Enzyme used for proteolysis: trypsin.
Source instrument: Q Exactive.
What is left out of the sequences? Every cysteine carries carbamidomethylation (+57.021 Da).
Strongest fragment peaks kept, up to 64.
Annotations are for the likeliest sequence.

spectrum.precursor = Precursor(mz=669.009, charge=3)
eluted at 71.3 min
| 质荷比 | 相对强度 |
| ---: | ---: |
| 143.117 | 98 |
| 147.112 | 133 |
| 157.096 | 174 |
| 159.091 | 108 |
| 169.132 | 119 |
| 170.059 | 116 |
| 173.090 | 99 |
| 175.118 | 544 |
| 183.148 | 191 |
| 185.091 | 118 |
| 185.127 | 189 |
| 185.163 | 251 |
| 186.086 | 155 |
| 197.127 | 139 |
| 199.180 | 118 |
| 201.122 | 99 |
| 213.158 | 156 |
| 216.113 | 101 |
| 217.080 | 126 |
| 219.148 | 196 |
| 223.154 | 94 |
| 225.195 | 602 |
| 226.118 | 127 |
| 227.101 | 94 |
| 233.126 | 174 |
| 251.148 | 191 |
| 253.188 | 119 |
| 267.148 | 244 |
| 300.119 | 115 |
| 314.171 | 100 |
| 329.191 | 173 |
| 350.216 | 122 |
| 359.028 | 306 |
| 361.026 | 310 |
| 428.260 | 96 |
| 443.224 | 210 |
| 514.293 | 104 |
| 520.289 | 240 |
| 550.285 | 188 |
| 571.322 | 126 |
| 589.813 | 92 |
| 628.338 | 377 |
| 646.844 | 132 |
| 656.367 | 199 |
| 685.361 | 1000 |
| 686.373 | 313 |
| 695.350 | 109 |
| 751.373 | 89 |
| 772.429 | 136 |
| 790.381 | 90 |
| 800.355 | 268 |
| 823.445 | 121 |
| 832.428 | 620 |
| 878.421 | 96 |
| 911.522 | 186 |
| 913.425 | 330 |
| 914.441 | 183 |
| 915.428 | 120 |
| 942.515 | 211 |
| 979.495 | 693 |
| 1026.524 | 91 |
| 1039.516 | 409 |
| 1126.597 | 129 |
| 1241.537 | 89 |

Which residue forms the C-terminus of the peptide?
Arginine, written R.

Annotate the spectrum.
685.361: y7; 979.495: y9; 832.428: y8; 175.118: y1; 628.338: y6; 913.425: b9; 800.355: b8; 443.224: int. QDKA; 571.322: y5; 514.293: y4; 1026.524: b10

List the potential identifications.
1) GGQDKAENLIFFGGGPIER (high)

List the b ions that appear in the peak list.
b8, b9 and b10.